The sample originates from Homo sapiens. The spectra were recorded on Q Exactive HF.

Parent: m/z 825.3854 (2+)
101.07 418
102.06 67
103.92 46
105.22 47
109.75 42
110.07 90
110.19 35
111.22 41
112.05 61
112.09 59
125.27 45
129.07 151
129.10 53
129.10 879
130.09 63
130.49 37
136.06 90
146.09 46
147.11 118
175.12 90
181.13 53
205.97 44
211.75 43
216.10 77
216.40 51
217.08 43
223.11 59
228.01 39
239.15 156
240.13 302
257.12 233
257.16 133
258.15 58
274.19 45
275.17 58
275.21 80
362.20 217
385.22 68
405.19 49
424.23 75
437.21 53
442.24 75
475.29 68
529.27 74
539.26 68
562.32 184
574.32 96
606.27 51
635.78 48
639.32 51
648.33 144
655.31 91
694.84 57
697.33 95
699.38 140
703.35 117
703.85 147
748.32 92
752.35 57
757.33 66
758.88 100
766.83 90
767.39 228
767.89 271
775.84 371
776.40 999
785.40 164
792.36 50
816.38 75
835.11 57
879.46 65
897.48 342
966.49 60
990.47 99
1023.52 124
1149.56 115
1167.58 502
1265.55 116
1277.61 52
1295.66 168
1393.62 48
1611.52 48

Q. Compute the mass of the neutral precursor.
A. The neutral mass is 1648.756 Da, from (m/z − 1.00728) × 2.

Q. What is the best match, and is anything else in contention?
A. GAQKGSGS[+79.9663]PTHSLSQK
Reliability: secure

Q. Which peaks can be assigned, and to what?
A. p-H3PO4++ = 776.40 | y_1-H2O = 129.10 | y_12-H3PO4 = 1167.58 | a_2 = 101.07 | y_8 = 897.48 | b_3 = 257.12 | y_3 = 362.20 | y_5 = 562.32 | y_13-H3PO4 = 1295.66 | b_2 = 129.07 | b_15-H3PO4++ isotope = 703.85 | y_13-H3PO4++ = 648.33 | y_6 = 699.38 | y_2-H2O = 257.16 | y_10-H3PO4 = 1023.52 | y_1 = 147.11 | b_15-H3PO4++ = 703.35 | y_12 = 1265.55 | b_11-H3PO4 = 990.47 | y_13++ = 697.33 | b_8-H3PO4 = 655.31 | Imm-H = 110.07 | SQ internal = 216.10 | b_5 = 442.24 | p-H2O++ = 816.38 | b_5-H2O = 424.23 | b_6 = 529.27 | y_4 = 475.29 | b_4 = 385.22 | b_12-H3PO4++ = 539.26 | y_8-H2O = 879.46 | y_1-NH3 = 130.09 | y_9-H3PO4 = 966.49 | y_2-NH3 = 258.15 | y_2 = 275.17 | b_14-H3PO4++ = 639.32 | b_13-H2O++ = 635.78

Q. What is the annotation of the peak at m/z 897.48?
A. The identity of the m/z 897.48 peak is y_8: the last 8 residues (PTHSLSQK), charge 1+.

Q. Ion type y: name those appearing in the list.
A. y1, y2, y3, y4, y5, y6, y8, y12 and y13.

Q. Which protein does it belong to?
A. Protein PIMREG (PIMREG, Q9BSJ6), residues 124 to 139.

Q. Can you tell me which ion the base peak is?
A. The signal at m/z 776.40 is annotated p-H3PO4++: the whole peptide after loss of phosphoric acid.